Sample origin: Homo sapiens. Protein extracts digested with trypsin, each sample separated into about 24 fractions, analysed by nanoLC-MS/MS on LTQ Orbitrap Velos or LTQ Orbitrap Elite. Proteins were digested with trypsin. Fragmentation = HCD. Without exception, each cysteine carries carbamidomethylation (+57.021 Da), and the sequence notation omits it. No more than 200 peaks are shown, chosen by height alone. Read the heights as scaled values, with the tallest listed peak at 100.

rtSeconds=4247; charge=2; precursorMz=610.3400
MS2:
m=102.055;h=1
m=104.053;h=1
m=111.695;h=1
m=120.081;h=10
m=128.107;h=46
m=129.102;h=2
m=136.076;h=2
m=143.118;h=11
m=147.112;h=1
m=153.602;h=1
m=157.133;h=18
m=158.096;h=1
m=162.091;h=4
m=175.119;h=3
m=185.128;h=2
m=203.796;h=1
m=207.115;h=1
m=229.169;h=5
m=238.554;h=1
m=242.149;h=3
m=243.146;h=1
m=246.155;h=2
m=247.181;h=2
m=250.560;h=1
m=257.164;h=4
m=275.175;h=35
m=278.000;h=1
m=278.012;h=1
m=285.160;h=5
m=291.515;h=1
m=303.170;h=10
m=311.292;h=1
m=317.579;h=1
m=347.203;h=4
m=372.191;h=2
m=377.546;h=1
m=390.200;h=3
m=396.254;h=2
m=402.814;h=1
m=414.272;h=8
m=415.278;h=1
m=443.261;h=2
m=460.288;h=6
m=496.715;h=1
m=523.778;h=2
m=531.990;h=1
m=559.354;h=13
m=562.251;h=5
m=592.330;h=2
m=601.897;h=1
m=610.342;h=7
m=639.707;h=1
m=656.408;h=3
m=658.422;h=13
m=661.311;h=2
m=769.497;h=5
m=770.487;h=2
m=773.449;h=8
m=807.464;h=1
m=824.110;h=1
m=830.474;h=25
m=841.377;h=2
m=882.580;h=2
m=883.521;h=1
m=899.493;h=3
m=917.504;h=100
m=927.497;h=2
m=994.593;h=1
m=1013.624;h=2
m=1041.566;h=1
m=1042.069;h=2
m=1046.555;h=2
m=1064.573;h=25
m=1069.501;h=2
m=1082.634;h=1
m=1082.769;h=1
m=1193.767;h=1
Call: [+42.0106]-LFSGDVVLTAR
P(correct): 99%
Close rivals: none in contention
Mods: acetylation on the N-terminus | Precursor error: +3.8 ppm | Backbone bonds with an ion: 10 of 10 | Protein match: Carbonyl reductase [NADPH] 1 (CBR1, P16152) | Residues: 28-38 | Organism: Homo sapiens
Annotation:
917.504 y9+
128.107 a1+
275.175 a2+
830.474 y8+
1064.573 y10+
658.422 y6+
559.354 y5+
120.081 F immonium
303.170 b2+
773.449 y7+
460.288 y4+
562.251 b5+
285.160 b2-H2O+
347.203 y3+
899.493 y9-H2O+
175.119 y1+
390.200 b3+
1046.555 y10-H2O+
372.191 b3-H2O+
246.155 y2+
443.261 y4-NH3+
523.778 y10-H2O++
661.311 b6+